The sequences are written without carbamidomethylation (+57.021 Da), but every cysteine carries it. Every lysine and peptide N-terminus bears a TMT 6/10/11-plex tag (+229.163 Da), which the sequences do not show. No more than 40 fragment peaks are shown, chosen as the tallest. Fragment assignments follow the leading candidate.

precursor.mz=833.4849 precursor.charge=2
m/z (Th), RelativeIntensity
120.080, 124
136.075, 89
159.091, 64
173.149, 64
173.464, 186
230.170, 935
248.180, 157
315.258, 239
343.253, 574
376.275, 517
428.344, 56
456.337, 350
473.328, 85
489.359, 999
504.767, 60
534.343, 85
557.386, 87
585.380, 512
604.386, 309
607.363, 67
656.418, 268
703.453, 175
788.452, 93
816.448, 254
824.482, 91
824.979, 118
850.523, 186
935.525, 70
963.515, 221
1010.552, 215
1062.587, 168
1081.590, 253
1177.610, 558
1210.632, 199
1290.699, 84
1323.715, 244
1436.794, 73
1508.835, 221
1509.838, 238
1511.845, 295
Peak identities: immonium F at 120.080; tag ion at 230.170; a1 at 315.258; b1 at 343.253; y1 at 376.275; a2 at 428.344; b2 at 456.337; y2 at 489.359; a3 at 557.386; b3 at 585.380; y3 at 604.386; b4 at 656.418; y4 at 703.453; a5 at 788.452; b5 at 816.448; precursor-H2O^2+ at 824.482; precursor-NH3^2+ at 824.979; y5 at 850.523; a6 at 935.525; b6 at 963.515; y6 at 1010.552; b7 at 1062.587; y7 at 1081.590; b8 at 1177.610; y8 at 1210.632; b9 at 1290.699; y9 at 1323.715
Putative IDs:
1. LLEACFVDLK (very high, 99%)
PTMs: only the fixed ones; Calculated mass: 1664.9577 Da; Protein's organism: Chaetomium thermophilum; Neutral mass: 1664.955 Da; Residues the ladder does not order: none

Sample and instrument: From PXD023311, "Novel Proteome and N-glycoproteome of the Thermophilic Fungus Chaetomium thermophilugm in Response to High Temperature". The analysed material came from Thermochaetoides thermophila. Conditions of this sample: strain: CGMCC 3.17990; material: mycelium; medium: CCM medium; time: 3 days growth; temperature: 30, 50 and 55 °C mixed in one TMT set; fraction: 8. The proteins underwent trypsin digestion. Precursors were fragmented using HCD; instrument: Q Exactive Plus.